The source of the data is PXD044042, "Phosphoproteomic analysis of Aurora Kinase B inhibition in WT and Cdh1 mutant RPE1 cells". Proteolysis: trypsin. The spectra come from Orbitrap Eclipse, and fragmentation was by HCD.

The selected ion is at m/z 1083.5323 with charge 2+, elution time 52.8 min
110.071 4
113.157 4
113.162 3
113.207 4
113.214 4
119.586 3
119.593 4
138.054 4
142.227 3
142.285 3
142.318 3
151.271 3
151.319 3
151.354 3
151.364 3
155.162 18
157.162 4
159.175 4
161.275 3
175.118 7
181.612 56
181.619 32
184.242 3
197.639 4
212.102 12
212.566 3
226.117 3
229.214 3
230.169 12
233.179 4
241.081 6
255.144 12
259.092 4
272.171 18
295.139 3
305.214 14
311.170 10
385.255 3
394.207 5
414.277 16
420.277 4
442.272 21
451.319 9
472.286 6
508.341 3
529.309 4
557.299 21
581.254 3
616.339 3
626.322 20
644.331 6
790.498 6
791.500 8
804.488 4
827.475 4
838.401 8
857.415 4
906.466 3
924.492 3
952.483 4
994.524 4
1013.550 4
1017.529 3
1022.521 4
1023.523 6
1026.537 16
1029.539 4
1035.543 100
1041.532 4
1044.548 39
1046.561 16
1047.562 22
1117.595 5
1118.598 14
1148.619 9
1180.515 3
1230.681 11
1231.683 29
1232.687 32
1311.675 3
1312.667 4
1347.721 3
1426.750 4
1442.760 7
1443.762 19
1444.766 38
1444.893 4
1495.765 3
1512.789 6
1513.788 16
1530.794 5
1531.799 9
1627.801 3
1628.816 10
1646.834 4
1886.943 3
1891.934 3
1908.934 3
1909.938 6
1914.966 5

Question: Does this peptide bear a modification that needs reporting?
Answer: Reportable modification: yes; a TMTpro tag on the N-terminus and phosphorylation on S3.

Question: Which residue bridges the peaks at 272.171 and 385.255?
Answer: A gap of 113.084 fits leucine or isoleucine (L/I), residue mass 113.084.

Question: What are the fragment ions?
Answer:
110.071 → immonium H
175.118 → y(1)+
255.144 → y(2)-NH3+
272.171 → y(2)+
305.214 → tag ion
385.255 → y(3)+
414.277 → a(1)+
442.272 → b(1)+
472.286 → y(4)+
529.309 → a(2)+
557.299 → b(2)+
626.322 → b(3)-H3PO4+
838.401 → b(5)-H3PO4+
1022.521 → b(7)-H3PO4+
1029.539 → y(9)-NH3+
1046.561 → y(9)+
1117.595 → y(10)+
1230.681 → y(11)+
1442.760 → y(13)+

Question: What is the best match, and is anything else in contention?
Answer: {"[TMTpro]-HDS[Phospho]PDLAPNVTYSLPR": "very high, 99%"}

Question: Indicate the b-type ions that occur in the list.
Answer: b1 and b2.

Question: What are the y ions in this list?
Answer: y1, y2, y3, y4, y9, y10, y11 and y13.

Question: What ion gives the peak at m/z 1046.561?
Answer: You are looking at y(9)+ at m/z 1046.561, which corresponds to the last 9 residues (PNVTYSLPR), charge 1+.

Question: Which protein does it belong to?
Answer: BUD13 homolog (BUD13, Q9BRD0), residues 269 to 284.